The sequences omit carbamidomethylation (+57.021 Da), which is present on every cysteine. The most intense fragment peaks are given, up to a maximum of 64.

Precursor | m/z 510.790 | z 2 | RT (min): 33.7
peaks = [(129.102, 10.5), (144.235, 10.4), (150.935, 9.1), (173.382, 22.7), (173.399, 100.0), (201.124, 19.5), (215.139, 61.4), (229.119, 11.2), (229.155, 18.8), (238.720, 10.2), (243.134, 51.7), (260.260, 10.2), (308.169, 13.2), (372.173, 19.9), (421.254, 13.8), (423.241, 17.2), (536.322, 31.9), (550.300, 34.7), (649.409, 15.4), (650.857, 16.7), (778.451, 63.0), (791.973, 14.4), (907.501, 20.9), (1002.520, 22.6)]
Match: LEEILGHPL
Probability correct: 0.99
Runners-up: none close
Calculated monoisotopic mass: 1019.5651 Da
Explained intensity: 48%
Bond coverage: 6 of 8
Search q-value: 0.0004
Species: Ferrimicrobium acidiphilum
Marked peaks:
- a2, 215.139
- y2, 229.155
- b2, 243.134
- b3, 372.173
- y4, 423.241
- y5, 536.322
- y6, 649.409
- y7, 778.451
- y8, 907.501

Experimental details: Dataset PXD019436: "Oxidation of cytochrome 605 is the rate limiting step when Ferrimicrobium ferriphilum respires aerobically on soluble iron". Taxon: Ferrimicrobium acidiphilum DSM 19497. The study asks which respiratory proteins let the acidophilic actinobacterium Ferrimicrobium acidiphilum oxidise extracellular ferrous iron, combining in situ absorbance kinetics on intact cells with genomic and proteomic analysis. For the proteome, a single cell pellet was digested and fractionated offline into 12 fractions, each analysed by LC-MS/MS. Digested with trypsin. Tandem mass spectra were obtained on Orbitrap Fusion by means of HCD fragmentation.